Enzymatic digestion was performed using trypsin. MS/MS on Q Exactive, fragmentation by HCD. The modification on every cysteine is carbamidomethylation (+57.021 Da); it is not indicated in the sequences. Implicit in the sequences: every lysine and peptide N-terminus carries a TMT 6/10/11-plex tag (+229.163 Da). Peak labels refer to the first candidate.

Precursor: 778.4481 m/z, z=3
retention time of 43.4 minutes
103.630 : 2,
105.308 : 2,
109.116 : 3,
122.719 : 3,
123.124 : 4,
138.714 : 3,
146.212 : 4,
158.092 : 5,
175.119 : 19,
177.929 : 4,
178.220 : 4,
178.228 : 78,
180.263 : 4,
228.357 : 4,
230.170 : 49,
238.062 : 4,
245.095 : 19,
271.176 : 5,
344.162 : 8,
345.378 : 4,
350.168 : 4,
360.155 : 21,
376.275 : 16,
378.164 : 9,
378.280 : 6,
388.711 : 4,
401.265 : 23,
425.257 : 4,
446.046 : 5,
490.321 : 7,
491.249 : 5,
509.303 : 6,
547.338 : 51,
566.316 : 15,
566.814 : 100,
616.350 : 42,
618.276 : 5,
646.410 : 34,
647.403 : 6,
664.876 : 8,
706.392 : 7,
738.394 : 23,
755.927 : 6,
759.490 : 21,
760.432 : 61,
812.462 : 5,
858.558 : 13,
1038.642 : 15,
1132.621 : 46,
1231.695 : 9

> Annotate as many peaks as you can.
376.275 y1, 490.321 y2, 547.338 y3, 646.410 y4, 759.490 y5, 858.558 y6, 401.265 b3(2+), 509.303 b5(2+), 1132.621 b6, 566.814 b6(2+), 1231.695 b7, 616.350 b7(2+), 664.876 b8(2+), 738.394 b9(2+), 245.095 internal-PM[Oxidation], 344.162 internal-VPM[Oxidation], 230.170 cleaved tag

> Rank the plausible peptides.
VKDSEDVPM[Oxidation]VLVGNK - 99%

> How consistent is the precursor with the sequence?
The error is -2.4 ppm relative to the theoretical m/z of 778.4500.